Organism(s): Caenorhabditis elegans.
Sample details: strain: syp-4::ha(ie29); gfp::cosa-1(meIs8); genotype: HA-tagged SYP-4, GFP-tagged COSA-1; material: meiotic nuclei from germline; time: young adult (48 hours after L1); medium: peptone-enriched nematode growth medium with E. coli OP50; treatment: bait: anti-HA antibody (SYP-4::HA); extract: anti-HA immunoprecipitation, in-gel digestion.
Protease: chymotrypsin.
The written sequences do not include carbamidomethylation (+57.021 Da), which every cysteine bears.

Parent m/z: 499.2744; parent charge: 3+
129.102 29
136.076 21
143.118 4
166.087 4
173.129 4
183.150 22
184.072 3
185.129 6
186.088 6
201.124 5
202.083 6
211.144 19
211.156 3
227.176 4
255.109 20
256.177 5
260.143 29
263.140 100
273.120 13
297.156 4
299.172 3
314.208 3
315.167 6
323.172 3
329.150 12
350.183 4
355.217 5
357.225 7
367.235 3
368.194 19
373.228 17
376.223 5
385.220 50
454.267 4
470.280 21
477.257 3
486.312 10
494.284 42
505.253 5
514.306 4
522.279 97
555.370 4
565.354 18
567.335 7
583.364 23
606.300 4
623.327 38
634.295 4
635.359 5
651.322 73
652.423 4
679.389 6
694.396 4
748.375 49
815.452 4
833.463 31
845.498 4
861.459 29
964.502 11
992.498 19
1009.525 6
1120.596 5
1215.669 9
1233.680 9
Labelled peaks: y2 at 263.140 | b4 at 522.279 | b5 at 651.322 | b3 at 385.220 | b6 at 748.375 | a4 at 494.284 | a5 at 623.327 | a7 at 833.463 | internal-MK at 260.143 | b7 at 861.459 | internal-PIMKI at 583.364 | internal-PI-CO at 183.150 | internal-PIMK at 470.280 | b8 at 992.498 | b3-NH3 at 368.194 | internal-PI at 211.144 | internal-IMK at 373.228 | a8 at 964.502 | y4-H2O at 486.312 | b10-H2O at 1215.669 | b10 at 1233.680 | a3 at 357.225 | y3 at 376.223 | y5 at 635.359 | b4-NH3 at 505.253 | b9 at 1120.596 | b2 at 256.177 | b5-NH3 at 634.295 | y1 at 166.087 | y7 at 845.498
Proposed sequence: RVEHEPIMKIPF (prob. 99%)
Modified residues: none; Theoretical neutral mass: 1494.8017 Da; From protein: Mitochondrial import inner membrane translocase subunit Tim21 (CELE_F32A11.1, O62198); Protein positions: 97-108; Neutral mass: 1494.801 Da; Order not fixed by the main ion series: R1-V2